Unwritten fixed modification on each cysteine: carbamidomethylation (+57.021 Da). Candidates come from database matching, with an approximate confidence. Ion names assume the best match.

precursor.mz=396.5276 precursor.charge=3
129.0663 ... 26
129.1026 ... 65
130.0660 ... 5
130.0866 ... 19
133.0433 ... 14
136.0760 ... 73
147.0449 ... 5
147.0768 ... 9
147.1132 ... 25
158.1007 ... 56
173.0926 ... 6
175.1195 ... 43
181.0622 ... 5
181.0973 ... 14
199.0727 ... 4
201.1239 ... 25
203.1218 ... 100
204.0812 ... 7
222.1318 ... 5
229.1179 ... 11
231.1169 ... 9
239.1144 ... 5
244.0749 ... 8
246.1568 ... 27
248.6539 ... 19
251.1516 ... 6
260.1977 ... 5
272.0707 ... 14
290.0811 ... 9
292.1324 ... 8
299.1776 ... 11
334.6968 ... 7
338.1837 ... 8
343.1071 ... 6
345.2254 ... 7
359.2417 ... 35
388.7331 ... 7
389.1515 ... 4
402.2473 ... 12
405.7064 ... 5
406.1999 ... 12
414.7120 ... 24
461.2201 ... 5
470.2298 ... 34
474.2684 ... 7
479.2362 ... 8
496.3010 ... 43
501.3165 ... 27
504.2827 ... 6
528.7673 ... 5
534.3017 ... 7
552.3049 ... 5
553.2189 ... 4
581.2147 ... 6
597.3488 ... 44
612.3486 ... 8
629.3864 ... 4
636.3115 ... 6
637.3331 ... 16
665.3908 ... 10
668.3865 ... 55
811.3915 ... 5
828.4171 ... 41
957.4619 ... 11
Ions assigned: 175.12 y1 +R; 246.16 y2 +A; 359.24 y3 +L; 496.30 y4 +H; 248.65 y4++; 597.35 y5 +T; 299.18 y5++; 668.39 y6 +A; 334.70 y6++; 828.42 y7 +C; 414.71 y7++; 957.46 y8 +E; 479.24 y8++; 528.77 y9++ +V; 231.12 b2 +MV; 811.39 y7-NH3; 405.71 y7-H2O++; 406.20 y7-NH3++; 470.23 y8-H2O++; 203.12 a2; 173.09 int. AT; 201.12 int. VE-CO; 229.12 int. VE; 239.11 int. TH; 251.15 int. HL; 272.07 int. EC-H2O; 290.08 int. EC; 389.15 int. VEC; 133.04 Imm-C(cam)
Matches: {"MVECATHLAR": "secure"}
Molecular formula: C48H82N16O15S2
Monoisotopic mass: 1186.5587 Da
Bond coverage: 9 of 9
Observed mass: 1186.561 Da
Residues whose order the peaks leave open: none

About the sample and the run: The sample material stems from Bombyx mori. Cleaved with trypsin. Recorded with HCD fragmentation (instrument: Orbitrap Exploris 480).